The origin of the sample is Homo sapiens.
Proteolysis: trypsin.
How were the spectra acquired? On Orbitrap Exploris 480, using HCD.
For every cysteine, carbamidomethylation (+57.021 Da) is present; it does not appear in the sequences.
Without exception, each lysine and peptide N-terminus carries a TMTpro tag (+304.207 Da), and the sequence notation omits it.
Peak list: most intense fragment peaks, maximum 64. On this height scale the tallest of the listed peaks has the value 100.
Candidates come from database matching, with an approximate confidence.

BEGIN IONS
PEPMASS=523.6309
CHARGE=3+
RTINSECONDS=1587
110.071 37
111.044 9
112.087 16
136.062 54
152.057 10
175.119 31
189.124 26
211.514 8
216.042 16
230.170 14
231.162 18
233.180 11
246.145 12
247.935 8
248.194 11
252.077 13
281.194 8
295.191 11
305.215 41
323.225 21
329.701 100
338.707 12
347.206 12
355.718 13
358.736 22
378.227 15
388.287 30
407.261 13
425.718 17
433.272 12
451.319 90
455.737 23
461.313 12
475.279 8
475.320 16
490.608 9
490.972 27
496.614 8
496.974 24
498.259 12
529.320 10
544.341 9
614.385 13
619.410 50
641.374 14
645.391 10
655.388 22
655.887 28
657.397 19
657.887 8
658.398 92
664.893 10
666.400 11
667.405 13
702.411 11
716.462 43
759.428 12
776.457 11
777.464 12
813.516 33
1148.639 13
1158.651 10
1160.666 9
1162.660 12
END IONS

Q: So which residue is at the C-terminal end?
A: Lysine (K).

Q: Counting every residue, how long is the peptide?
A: Residue count: 8.

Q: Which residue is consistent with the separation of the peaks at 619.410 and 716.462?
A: Observed 97.052, residue mass 97.053, matched to proline (P).

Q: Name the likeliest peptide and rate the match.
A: RQS[+79.9663]PPPAK (very high, 99%)

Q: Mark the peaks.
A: 329.701 -> b_3-H3PO4++ | 658.398 -> b_3-H3PO4 | 451.319 -> y_1 | 619.410 -> y_3 | 716.462 -> y_4 | 305.215 -> intact tag | 813.516 -> y_5 | 490.972 -> parent-H3PO4+++ | 358.736 -> y_4++ | 231.162 -> b_1++ | 112.087 -> immonium R-NH3 | 378.227 -> b_4-H3PO4++ | 407.261 -> y_5++ | 461.313 -> b_1 | 295.191 -> b_2++ | 475.279 -> b_6-H3PO4++

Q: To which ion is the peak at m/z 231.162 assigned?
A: What appears at m/z 231.162 is b_1++, namely the first residue (R), charge 2+.

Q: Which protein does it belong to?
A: Zinc finger CCCH domain-containing protein 18 (ZC3H18, Q86VM9), residues 840 to 847.